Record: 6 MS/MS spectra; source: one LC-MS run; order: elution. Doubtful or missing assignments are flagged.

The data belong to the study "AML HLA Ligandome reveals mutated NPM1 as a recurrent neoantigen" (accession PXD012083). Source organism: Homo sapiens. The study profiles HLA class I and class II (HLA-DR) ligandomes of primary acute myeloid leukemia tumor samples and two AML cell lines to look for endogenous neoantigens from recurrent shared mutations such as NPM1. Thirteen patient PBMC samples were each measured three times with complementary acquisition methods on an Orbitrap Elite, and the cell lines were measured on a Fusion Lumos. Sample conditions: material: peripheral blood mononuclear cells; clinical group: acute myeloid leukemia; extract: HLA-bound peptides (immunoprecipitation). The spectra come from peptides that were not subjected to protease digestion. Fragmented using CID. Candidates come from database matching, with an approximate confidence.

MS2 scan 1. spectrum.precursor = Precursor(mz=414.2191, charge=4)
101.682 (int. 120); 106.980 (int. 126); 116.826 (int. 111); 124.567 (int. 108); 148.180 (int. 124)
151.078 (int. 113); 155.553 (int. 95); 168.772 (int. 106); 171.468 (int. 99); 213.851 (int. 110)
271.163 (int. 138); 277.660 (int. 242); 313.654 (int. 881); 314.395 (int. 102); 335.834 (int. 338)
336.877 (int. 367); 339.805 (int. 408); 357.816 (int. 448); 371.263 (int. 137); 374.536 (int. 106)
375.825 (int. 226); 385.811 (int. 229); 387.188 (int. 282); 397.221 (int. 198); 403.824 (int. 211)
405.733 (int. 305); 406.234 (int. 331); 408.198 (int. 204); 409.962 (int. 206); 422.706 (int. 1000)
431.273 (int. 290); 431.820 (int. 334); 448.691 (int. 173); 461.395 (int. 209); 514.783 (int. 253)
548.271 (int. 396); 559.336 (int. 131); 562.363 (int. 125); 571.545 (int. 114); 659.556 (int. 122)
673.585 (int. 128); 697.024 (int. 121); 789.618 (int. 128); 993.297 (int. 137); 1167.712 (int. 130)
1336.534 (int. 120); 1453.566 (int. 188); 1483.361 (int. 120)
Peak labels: 431.273 y3 +QKR | 559.336 y4 +Q | 405.733 y7^2 +PPG | 514.783 y9^2 +FA | 313.654 b5^2 | 387.188 b6^2 +F | 422.706 b7^2 +A | 548.271 b10^2 +PPG | 397.221 y7-17^2 | 409.962 prec-17^4
Leading candidate: [Gln->pyro-Glu]-QSRRDFAPPGQQKR
Est. probability: 90%
Modified residues: cyclisation to pyroglutamate on the N-terminus | Error: -1.4 ppm | Backbone bonds with an ion: 5 of 13 | Protein match: Voltage-gated monoatomic cation channel TMEM109 (TMEM109, Q9BVC6) | Order not shown by the fragments: Q1-D5, P8-G10, Q12-R14

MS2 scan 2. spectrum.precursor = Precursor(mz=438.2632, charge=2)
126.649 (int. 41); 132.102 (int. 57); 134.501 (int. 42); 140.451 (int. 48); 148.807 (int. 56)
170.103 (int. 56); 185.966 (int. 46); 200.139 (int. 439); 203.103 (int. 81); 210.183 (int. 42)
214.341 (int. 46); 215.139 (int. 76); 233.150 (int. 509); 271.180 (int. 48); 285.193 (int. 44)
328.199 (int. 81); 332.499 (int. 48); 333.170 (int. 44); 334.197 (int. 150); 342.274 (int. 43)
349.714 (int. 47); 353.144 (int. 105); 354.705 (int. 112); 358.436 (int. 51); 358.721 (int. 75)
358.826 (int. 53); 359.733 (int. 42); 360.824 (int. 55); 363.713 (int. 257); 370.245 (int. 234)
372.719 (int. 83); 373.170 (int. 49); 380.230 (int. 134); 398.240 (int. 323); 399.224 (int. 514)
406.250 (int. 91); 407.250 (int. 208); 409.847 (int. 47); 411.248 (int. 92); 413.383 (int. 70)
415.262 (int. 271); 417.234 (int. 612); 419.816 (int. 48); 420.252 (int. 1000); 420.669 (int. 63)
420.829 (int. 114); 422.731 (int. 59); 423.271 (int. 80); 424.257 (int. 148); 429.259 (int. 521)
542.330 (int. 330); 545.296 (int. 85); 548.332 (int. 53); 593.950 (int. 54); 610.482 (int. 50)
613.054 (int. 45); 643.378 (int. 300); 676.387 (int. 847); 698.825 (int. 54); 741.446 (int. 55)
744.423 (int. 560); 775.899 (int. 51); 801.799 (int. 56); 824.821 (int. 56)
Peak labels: 132.102 y1 +L | 233.150 y2 +T | 334.197 y3 +T | 548.332 y5 +IT | 676.387 y7 +AG | 200.139 b2 +AK | 271.180 b3 +A | 328.199 b4 +G | 542.330 b6 +IT | 643.378 b7 +T | 744.423 b8 +T | 372.719 b8^2 | 215.139 y2-18 | 417.234 y4-18 | 423.271 b5-18 | 424.257 b5-17 | 363.713 b8-18^2 | 429.259 prec-18^2 | 203.103 internal TT | 370.245 internal KAGI
Leading candidate: AKAGITTTL
Est. probability: 70%
Runners-up: AKQLTTTI [15%]
Different peptides fit this precursor.

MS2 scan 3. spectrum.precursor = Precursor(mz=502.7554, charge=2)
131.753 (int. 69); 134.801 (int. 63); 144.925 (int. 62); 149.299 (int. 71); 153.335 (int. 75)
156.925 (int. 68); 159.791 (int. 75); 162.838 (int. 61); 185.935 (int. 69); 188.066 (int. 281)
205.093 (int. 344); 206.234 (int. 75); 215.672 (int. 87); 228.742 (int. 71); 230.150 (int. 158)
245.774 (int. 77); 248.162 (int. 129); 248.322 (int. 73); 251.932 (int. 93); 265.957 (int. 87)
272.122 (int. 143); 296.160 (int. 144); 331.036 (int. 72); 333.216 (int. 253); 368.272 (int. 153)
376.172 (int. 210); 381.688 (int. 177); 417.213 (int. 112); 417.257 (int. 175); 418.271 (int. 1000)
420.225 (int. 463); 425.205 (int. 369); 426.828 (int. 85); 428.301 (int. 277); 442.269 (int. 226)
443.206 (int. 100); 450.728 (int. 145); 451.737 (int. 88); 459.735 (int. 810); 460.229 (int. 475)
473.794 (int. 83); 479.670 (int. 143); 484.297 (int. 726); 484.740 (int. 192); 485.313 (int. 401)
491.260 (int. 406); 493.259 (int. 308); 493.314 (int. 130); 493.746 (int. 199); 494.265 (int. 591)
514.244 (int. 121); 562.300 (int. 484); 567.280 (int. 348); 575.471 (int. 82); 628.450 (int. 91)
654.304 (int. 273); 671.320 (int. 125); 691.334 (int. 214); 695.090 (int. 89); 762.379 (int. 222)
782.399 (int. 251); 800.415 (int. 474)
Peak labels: 420.225 y3 +SKW | 491.260 y4 +A | 562.300 y5 +A | 691.334 y6 +E | 762.379 y7 +A | 381.688 y7^2 | 443.206 b4 | 514.244 b5 +A | 800.415 b8 +ASK | 296.160 b3-18 | 425.205 b4-18 | 567.280 b6-18 | 654.304 b7-18 | 782.399 b8-18 | 493.746 prec-18^2 | 272.122 internal AEA
Leading candidate: ELAEAASKW
Est. probability: 99%
Modified residues: none | Error: -1.2 ppm | Backbone bonds with an ion: 6 of 8 | Protein match: Periphilin-1 (PPHLN1, Q8NEY8) | Order not shown by the fragments: E1-L2, S7-K8

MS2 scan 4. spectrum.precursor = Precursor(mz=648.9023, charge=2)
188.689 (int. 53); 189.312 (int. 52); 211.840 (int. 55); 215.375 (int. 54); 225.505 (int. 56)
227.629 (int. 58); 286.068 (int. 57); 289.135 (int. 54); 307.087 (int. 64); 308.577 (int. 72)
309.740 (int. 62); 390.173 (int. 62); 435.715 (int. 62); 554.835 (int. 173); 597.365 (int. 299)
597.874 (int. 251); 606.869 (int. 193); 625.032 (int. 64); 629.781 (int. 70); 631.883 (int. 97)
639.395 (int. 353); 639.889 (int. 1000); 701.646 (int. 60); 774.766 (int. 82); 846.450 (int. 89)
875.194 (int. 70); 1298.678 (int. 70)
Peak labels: none made
Leading candidate: no reliable match

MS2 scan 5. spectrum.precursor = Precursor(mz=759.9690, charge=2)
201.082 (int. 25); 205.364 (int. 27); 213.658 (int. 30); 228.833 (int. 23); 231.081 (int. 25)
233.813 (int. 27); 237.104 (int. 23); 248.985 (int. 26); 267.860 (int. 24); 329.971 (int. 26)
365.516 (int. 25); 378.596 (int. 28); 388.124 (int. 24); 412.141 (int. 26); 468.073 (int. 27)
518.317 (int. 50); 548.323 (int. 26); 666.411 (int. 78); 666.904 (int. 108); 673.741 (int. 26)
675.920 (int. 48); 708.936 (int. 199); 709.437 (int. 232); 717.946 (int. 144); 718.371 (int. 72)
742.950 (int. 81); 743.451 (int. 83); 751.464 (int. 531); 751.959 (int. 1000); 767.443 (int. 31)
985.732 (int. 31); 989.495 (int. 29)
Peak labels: none made
Leading candidate: none found

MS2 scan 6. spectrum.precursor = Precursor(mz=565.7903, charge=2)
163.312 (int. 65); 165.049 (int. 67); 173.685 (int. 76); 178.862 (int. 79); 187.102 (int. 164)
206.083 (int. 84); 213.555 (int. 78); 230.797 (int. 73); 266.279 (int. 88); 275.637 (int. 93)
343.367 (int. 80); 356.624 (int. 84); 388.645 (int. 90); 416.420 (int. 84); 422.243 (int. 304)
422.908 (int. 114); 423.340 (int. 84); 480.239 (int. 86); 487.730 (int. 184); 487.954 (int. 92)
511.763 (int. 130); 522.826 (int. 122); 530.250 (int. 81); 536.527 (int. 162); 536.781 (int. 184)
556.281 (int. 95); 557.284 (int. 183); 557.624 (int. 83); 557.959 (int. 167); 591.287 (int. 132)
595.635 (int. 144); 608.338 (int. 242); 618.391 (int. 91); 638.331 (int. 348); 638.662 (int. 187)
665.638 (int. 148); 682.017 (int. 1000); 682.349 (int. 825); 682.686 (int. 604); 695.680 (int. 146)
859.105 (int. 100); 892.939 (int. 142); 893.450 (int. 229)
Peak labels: none made
Leading candidate: unidentified